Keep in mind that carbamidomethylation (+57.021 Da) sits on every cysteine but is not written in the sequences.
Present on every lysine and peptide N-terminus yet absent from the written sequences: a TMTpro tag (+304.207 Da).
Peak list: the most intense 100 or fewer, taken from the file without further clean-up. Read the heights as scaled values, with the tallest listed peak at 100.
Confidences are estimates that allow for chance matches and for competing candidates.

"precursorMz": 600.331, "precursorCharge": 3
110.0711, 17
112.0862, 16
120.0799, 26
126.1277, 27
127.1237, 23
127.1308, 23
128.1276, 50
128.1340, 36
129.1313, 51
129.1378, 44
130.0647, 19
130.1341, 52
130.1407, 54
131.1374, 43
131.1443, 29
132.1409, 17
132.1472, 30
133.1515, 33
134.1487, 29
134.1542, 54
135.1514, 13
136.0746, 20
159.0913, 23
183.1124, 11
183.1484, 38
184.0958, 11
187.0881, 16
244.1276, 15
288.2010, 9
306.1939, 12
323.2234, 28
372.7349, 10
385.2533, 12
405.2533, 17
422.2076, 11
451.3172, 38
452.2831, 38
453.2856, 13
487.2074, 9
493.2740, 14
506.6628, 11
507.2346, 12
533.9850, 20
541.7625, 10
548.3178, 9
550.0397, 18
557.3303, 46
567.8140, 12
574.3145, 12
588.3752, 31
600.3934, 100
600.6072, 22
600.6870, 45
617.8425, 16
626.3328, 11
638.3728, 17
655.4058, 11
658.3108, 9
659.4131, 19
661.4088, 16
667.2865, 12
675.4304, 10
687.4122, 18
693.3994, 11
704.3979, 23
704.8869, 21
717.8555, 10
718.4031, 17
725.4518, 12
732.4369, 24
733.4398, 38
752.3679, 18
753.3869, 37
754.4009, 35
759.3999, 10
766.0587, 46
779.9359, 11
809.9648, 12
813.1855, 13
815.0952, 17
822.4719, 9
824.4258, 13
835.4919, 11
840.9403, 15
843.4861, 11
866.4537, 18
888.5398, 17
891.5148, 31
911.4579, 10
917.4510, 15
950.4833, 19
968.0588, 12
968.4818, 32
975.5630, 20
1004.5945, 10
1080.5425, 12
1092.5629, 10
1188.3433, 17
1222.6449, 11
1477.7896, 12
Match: FWDASGVALRPLY
Confidence: almost certain
Next best: n/a
Source protein: Lethal(2) giant larvae protein homolog 1 (LLGL1, Q15334); Protein positions: 459-471; Protein's organism: Homo sapiens; Observed mass: 1797.971 Da; Specificity: one end was not made by the enzyme; Order taken from the database: P11-Y13
Annotation: imm(R-NH3) = 112.09 | imm(F) = 120.08 | reporter ion = 126.13 | reporter ion = 127.12 | reporter ion = 127.13 | reporter ion = 128.13 | reporter ion = 128.13 | reporter ion = 129.13 | reporter ion = 129.14 | reporter ion = 130.13 | reporter ion = 130.14 | reporter ion = 131.14 | reporter ion = 131.14 | reporter ion = 132.14 | reporter ion = 132.15 | reporter ion = 133.15 | reporter ion = 134.15 | reporter ion = 134.15 | reporter ion = 135.15 | imm(Y) = 136.07 | imm(W) = 159.09 | internal-SGV = 244.13 | b1 = 452.28 | b1 isotope = 453.29 | y4 = 548.32 | b2 = 638.37 | y5 = 661.41 | b10²⁺ = 704.40 | y6 = 732.44 | b3 = 753.39 | b4 = 824.43 | y8 = 888.54 | b5 = 911.46 | b6-H2O = 950.48 | b6 = 968.48 | y9 = 975.56

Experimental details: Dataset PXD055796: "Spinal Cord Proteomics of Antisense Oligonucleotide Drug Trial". Source organism: Homo sapiens. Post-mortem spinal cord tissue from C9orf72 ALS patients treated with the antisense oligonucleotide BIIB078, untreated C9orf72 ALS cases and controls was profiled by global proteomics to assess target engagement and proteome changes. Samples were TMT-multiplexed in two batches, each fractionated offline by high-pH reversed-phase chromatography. Conditions of this sample: run type: fraction series; material: spinal cord tissue; extract: high-pH reversed-phase peptide fraction; fraction: 25. The protease used was trypsin. For these measurements the instrument was Orbitrap Astral and fragmentation was done by HCD.